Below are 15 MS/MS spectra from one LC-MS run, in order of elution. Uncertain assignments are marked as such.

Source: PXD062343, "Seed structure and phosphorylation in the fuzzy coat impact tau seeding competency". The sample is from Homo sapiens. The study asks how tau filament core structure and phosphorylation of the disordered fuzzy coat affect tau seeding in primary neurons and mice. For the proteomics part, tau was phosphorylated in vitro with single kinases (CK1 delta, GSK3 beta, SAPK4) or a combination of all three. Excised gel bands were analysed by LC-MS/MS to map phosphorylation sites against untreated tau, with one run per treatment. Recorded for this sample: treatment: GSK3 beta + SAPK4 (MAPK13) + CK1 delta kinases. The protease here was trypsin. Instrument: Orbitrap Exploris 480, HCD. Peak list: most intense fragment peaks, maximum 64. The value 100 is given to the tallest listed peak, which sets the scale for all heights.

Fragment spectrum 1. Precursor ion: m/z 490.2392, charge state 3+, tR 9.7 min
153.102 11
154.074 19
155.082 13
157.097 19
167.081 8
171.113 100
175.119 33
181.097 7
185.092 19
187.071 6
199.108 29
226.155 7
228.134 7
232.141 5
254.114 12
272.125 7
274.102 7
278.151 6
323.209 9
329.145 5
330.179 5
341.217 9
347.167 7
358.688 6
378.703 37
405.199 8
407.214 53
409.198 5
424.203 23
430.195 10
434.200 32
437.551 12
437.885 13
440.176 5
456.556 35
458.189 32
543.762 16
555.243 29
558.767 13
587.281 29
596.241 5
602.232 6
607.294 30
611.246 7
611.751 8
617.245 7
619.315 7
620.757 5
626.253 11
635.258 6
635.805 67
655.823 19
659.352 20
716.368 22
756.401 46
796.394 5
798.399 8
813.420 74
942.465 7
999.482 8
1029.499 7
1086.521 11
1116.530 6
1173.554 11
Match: no reliable match

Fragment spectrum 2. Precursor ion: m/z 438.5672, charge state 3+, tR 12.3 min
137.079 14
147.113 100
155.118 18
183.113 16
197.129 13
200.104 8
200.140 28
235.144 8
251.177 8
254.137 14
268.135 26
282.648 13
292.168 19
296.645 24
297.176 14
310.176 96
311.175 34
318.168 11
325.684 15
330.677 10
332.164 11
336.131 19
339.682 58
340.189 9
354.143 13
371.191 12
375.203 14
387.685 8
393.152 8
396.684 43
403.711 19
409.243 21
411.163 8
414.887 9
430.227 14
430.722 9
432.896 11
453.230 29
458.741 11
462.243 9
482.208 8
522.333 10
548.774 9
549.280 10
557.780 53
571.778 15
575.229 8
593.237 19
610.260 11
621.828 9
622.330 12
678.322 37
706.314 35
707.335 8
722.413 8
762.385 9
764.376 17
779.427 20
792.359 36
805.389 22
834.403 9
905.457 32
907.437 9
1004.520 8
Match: AKT(-h2o)DHGAEIVYK - possible, 60% / AKTD(-h2o)HGAEIVYK - unlikely, 30%
The site of the modification is ambiguous.
Species: Homo sapiens
Peak identities under the best match:
147.113,y1
310.176,y2
409.243,y3
522.333,y4
722.413,y6
779.427,y7
458.741,y8^2+
557.780,y10^2+
621.828,y11^2+
414.887,y11^3+
200.140,b2
268.135,b5^2+
296.645,b6^2+
332.164,b7^2+
792.359,b8
396.684,b8^2+
905.457,b9
453.230,b9^2+
1004.520,b10
292.168,y2-H2O
548.774,y10-H2O^2+
183.113,b2-NH3
387.685,b8-H2O^2+
432.896,p-NH3^3+
336.131,int T(-h2o)DH
371.191,int GAEI
393.152,int T(-h2o)DHG
549.280,y10-H2O^2+ M+1
622.330,y11^2+ M+1

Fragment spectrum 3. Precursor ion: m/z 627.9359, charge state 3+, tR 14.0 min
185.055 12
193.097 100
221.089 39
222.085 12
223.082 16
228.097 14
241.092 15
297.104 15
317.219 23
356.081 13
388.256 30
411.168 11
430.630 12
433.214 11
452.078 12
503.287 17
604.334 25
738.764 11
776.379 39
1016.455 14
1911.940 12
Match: GYTM(ox)HQDQEGDTDAGLK - likely, 80% / GYTMH(ox)QDQEGDTDAGLK - unlikely, 10%
The site of the modification is ambiguous.
Species: Homo sapiens
Peak identities under the best match:
317.219,y3
388.256,y4
503.287,y5
604.334,y6
776.379,y8
221.089,b2
1016.455,y10-NH3
738.764,b13-H2O^2+
193.097,a2

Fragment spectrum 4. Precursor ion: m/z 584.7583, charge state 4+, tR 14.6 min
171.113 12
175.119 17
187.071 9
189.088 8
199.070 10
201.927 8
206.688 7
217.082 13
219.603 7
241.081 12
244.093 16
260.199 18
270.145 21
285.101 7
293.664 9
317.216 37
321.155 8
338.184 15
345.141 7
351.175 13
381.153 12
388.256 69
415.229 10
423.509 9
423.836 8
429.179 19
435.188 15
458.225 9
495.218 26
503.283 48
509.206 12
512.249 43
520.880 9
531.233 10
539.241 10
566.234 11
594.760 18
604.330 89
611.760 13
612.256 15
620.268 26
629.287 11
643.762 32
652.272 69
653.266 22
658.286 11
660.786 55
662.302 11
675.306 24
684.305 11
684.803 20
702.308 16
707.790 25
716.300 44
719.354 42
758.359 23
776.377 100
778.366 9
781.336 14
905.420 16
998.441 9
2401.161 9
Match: (+26)-KDQGGYTM(ox)HQDQEGDTDAGLK - likely, 80% / (+26)-KDQGGYTMH(ox)QDQEGDTDAGLK - unlikely, 5%
The site of the modification is ambiguous.
Species: Homo sapiens
Peak identities under the best match:
260.199,y2
317.216,y3
388.256,y4
503.283,y5
604.330,y6
719.354,y7
776.377,y8
905.420,y9
270.145,b2
512.249,b5
675.306,b6
594.760,b10^2+
652.272,b11^2+
435.188,b11^3+
716.300,b12^2+
520.880,b13^3+
293.664,y6-H2O^2+
351.175,y7-H2O^2+
219.603,b4-NH3^2+
495.218,b5-NH3
658.286,b6-NH3
643.762,b11-NH3^2+
707.790,b12-NH3^2+
171.113,int GL
187.071,int EG
189.088,int DT-CO
199.070,int DT-H2O
217.082,int DT
244.093,int DQ
285.101,int M(ox)H
345.141,int TDAG
381.153,int HQD
509.206,int HQDQ

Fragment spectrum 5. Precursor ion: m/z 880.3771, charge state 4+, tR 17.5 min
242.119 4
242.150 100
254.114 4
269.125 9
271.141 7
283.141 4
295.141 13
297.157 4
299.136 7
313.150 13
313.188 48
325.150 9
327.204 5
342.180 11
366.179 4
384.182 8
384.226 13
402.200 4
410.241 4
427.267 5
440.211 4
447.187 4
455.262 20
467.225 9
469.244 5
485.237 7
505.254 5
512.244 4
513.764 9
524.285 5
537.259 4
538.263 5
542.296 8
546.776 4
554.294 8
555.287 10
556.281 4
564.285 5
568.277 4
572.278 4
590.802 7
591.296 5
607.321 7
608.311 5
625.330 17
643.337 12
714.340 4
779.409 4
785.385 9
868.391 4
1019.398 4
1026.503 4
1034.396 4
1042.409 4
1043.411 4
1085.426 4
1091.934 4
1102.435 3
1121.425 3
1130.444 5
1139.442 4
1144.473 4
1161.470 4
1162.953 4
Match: IQAAASTPTNATAASDANTGDRGQTNNAASASASNST and an iron(III) ion in place of three protons (+52.911 Da), position not fixed by the fragments - possible, 40%
Peak identities:
242.150,b2
313.188,b3
384.226,b4
455.262,b5
542.296,b6
643.337,b7
1026.503,b11
524.285,b6-H2O
625.330,b7-H2O
427.267,a5
271.141,int QAA
295.141,int PTN-H2O
313.150,int PTN
342.180,int QAAA
485.237,int PTNAT

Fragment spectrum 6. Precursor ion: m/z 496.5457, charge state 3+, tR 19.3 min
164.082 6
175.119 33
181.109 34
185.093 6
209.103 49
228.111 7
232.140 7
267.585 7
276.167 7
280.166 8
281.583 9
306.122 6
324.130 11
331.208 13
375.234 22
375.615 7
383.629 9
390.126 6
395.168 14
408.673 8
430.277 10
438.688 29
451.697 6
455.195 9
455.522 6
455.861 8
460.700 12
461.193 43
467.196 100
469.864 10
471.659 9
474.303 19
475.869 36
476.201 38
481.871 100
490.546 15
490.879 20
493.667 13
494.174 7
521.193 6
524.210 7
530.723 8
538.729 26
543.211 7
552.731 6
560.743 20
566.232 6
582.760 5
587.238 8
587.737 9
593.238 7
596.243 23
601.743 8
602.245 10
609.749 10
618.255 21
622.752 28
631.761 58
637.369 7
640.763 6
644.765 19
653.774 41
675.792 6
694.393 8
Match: HADAEMTGYVVTR with a calcium ion in place of two protons (+37.947 Da) (unlocalised) - probable, 90%
Species: Homo sapiens
Peak identities:
175.119,y1
276.167,y2
375.234,y3
474.303,y4
637.369,y5
694.393,y6
582.760,y10^2+
675.792,y12^2+
209.103,b2
324.130,b3
395.168,b4
281.583,b5^2+
538.729,y9-NH3^2+
631.761,y11-NH3^2+
306.122,b3-H2O
181.109,a2
490.546,p-H2O^3+
490.879,p-NH3^3+

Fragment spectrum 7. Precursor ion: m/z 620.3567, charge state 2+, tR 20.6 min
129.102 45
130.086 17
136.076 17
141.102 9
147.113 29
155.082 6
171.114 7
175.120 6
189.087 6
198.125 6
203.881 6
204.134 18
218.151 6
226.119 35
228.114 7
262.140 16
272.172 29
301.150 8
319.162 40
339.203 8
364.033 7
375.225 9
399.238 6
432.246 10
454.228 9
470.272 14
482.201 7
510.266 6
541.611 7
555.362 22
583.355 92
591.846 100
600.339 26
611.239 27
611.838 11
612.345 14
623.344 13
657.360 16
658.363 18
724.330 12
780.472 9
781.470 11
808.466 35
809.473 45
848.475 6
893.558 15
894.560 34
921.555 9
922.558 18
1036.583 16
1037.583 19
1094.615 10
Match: RIEAIPQID(cam)K - likely, 75%
Peak identities:
147.113,y1
319.162,y2
432.246,y3
657.360,y5
399.238,b3
470.272,b4
583.355,b5
808.466,b7
921.555,b8
129.102,y1-H2O
130.086,y1-NH3
301.150,y2-H2O
555.362,a5
780.472,a7
893.558,a8
611.838,p-NH3^2+
339.203,int IPQ

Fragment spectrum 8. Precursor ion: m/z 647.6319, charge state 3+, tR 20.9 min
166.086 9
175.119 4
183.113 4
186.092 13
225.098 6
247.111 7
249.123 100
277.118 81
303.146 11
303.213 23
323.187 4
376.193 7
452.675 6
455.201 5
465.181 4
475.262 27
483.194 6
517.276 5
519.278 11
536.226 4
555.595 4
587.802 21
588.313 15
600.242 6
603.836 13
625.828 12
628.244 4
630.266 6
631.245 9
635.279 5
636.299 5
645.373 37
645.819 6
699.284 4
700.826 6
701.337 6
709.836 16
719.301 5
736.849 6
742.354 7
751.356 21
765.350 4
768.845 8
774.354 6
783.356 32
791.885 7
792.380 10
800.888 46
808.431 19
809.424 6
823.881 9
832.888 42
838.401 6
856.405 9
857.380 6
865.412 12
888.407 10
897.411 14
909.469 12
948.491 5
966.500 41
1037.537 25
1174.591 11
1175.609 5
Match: FEVM(ox)EDHAGTYGLGDRK - confident, 99%
Species: Homo sapiens; Order taken from the database: E5-D6, G9-T10, G12-L13, G14-D15, R16-K17
Peak identities:
303.213,y2
475.262,y4
645.373,y6
323.187,y6^2+
808.431,y7
966.500,y9
1037.537,y10
1174.591,y11
587.802,y11^2+
709.836,y13^2+
783.356,y14^2+
832.888,y15^2+
555.595,y15^3+
897.411,y16^2+
277.118,b2
452.675,b7^2+
948.491,y9-H2O
700.826,y13-H2O^2+
751.356,y14-CH4SO^2+
774.354,y14-H2O^2+
800.888,y15-CH4SO^2+
823.881,y15-H2O^2+
865.412,y16-CH4SO^2+
888.407,y16-H2O^2+
249.123,a2
247.111,int VM(ox)

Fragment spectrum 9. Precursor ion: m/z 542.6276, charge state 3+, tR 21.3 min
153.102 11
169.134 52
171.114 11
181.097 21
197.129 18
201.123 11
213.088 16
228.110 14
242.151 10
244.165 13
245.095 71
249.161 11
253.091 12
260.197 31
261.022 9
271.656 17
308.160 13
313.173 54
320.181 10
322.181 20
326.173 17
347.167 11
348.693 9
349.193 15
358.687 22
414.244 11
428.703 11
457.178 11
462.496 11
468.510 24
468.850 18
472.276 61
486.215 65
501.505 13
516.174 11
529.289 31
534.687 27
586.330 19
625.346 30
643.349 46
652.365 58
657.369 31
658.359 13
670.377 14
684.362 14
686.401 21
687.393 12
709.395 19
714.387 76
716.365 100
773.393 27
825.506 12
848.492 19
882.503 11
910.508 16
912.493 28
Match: (cam)-SRLQTAPVPM(ox)PDLK - likely, 65%
Peak identities:
260.197,y2
472.276,y4
716.365,y6
358.687,y6^2+
912.493,y8
414.244,b3
271.656,b4^2+
643.349,b5
322.181,b5^2+
714.387,b6
910.508,b8
652.365,y6-CH4SO
848.492,y8-CH4SO
625.346,b5-H2O
313.173,b5-H2O^2+
348.693,b6-H2O^2+
326.173,int PDL
457.178,int PM(ox)PD

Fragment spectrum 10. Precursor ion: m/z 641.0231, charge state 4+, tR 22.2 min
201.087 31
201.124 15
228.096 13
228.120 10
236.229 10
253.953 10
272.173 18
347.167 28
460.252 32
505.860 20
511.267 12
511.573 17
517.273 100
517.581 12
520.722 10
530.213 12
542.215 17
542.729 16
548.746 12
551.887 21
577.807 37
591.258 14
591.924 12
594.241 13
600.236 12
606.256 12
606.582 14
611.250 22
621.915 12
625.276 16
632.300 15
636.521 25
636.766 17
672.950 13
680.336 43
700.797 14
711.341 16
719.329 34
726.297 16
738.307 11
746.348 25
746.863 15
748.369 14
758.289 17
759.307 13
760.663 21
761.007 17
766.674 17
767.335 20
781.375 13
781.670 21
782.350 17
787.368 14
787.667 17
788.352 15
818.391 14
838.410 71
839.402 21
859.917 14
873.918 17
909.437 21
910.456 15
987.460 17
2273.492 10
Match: AEPRQEFEVM(ox)EDHAGTYGLGDR, carrying a calcium ion in place of two protons (+37.947 Da) at an undetermined site - probable, 90%
Species: Homo sapiens
Peak identities:
347.167,y3
460.252,y4
517.273,y5
680.336,y6
781.375,y7
838.410,y8
909.437,y9
600.236,y11^2+
787.667,y20^3+
201.087,b2
711.341,b6
987.460,b8
758.289,b12^2+
594.241,b15^3+
636.521,p-H2O^4+
636.766,p-NH3^4+
787.368,int PRQEFE

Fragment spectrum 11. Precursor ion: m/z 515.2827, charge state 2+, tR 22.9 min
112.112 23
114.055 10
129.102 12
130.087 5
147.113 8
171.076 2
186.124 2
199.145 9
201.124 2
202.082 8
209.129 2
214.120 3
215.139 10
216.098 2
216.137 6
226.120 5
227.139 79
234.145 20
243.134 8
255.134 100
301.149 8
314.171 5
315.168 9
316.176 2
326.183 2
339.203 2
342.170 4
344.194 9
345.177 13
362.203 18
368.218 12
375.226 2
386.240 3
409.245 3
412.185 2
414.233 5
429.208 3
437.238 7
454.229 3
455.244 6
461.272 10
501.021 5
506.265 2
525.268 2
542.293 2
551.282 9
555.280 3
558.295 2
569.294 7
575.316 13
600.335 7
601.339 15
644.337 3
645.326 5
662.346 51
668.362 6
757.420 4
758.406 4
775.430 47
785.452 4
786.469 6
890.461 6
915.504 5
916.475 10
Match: (+26)-LDLSNVQSK - probable, 90%
Species: Homo sapiens; Order taken from the database: none
Peak identities:
147.113,y1
234.145,y2
362.203,y3
461.272,y4
575.316,y5
662.346,y6
775.430,y7
890.461,y8
255.134,b2
368.218,b3
569.294,b5
668.362,b6
129.102,y1-H2O
130.087,y1-NH3
216.137,y2-H2O
344.194,y3-H2O
345.177,y3-NH3
644.337,y6-H2O
645.326,y6-NH3
757.420,y7-H2O
758.406,y7-NH3
437.238,b4-H2O
551.282,b5-H2O
112.112,a1
227.139,a2
186.124,int NV-CO
201.124,int LS
202.082,int SN
214.120,int NV
216.098,int QS
301.149,int SNV
315.168,int LSN
414.233,int LSNV
429.208,int SNVQ

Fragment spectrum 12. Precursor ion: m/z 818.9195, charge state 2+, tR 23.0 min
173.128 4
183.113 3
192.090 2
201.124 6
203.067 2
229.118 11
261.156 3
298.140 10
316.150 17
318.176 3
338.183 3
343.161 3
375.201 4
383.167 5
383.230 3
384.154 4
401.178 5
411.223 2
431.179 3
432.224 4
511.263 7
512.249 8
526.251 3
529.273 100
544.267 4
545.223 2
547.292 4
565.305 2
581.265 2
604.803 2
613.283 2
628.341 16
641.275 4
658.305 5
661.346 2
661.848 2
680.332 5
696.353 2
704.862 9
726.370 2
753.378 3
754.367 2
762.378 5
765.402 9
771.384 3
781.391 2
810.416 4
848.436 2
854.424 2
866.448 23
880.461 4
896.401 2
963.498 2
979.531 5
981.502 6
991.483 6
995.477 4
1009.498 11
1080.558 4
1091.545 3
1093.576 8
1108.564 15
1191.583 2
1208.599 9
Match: YDGGHKLTGYIVE(cam)K - unlikely, 35%
Peak identities:
765.402,y6
866.448,y7
979.531,y8
316.150,y2-NH3
848.436,y7-H2O

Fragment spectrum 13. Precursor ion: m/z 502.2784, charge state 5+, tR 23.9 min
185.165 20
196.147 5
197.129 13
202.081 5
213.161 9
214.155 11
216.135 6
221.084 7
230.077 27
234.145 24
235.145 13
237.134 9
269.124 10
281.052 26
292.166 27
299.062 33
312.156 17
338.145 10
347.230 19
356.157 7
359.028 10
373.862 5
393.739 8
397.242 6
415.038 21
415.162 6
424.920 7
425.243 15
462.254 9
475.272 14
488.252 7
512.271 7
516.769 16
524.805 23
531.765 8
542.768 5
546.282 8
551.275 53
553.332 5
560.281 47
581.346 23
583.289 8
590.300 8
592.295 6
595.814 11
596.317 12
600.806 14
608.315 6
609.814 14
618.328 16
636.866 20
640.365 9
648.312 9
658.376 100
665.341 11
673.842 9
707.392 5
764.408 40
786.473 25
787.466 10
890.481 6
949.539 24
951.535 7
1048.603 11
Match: DNIKH(cam)VPGGGSVQIVYKPVDLSK - unlikely, 35% / DNIK(cam)HVPGGGSVQIVYKPVDLSK - unlikely, 30% / (cam)-DNIKHVPGGGSVQIVYKPVDLSK - unlikely, 5%
The site of the modification is ambiguous.
Peak identities under the best match:
234.145,y2
347.230,y3
462.254,y4
658.376,y6
786.473,y7
393.739,y7^2+
949.539,y8
475.272,y8^2+
1048.603,y9
524.805,y9^2+
581.346,y10^2+
230.077,b2
665.341,b5
764.408,b6
488.252,b9^2+
516.769,b10^2+
560.281,b11^2+
373.862,b11^3+
609.814,b12^2+
673.842,b13^2+
216.135,y2-H2O
640.365,y6-H2O
636.866,y11-NH3^2+
648.312,b5-NH3
551.275,b11-H2O^2+
600.806,b12-H2O^2+
202.081,a2
185.165,int IV-CO
197.129,int VP
213.161,int IV
269.124,int PGGG
292.166,int YK
312.156,int PVD
356.157,int PGGGS
425.243,int PVDL
512.271,int PVDLS

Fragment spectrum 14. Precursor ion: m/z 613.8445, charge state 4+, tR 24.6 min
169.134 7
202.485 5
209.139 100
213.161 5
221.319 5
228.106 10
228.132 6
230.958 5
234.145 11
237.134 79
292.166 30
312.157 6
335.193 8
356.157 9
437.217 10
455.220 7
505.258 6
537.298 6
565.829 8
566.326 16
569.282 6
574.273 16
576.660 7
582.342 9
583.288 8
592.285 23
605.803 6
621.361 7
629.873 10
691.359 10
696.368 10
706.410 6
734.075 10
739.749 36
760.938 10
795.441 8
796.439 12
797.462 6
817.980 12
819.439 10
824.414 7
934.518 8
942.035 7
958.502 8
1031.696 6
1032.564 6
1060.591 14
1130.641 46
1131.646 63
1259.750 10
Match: HVPGGGSVQIVYKPVDLSK(cam)VTSK - likely, 65% / HVPGGGSVQIVYKPVD(cam)LSKVTSK - unlikely, 5%
The site of the modification is ambiguous.
Peak identities under the best match:
234.145,y2
335.193,y3
706.410,y6
934.518,y8
1130.641,y10
565.829,y10^2+
629.873,y11^2+
760.938,y13^2+
237.134,b2
505.258,b6
592.285,b7
691.359,b8
621.361,y11-NH3^2+
574.273,b7-H2O
209.139,a2
213.161,int IV
292.166,int YK
312.157,int PVD
356.157,int PGGGS
1131.646,y10 M+1

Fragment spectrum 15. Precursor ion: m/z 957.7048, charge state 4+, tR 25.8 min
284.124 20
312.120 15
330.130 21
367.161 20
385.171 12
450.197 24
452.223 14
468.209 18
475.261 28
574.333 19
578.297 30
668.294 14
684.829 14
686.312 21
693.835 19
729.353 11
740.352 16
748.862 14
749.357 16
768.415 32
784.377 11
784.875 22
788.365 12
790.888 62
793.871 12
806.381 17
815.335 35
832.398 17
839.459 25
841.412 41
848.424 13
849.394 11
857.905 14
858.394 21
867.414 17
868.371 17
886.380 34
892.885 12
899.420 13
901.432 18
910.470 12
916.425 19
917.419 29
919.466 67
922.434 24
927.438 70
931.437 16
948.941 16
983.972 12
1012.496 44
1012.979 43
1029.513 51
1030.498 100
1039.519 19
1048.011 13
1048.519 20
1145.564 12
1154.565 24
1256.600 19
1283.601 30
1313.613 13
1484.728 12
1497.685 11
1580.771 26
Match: AAAQPHTEIPEGTTAEEAGIGDTPSLEDEAAGHVTQAR - probable, 90%
Species: Homo sapiens; Order taken from the database: A1-E8, P10-E11, T13-E17, G21-D22, P24-L26, E29-A30, G32-H33, T35-R38
Peak identities:
475.261,y4
574.333,y5
768.415,y7
839.459,y8
1039.519,y10
1154.565,y11
1283.601,y12
1580.771,y15
790.888,y15^2+
841.412,y16^2+
927.438,y18^2+
983.972,y19^2+
1012.496,y20^2+
1048.011,y21^2+
1313.613,y26^2+
806.381,b8
919.466,b9
1145.564,b11
867.414,b17^2+
931.437,b19^2+
832.398,y16-H2O^2+
788.365,b8-H2O
693.835,b14-H2O^2+
729.353,b15-H2O^2+
793.871,b16-H2O^2+
858.394,b17-H2O^2+
922.434,b19-H2O^2+
284.124,int PEG
312.120,int AEE-H2O
330.130,int AEE
385.171,int PEGT
578.297,int PHTEI
1048.519,y21^2+ M+1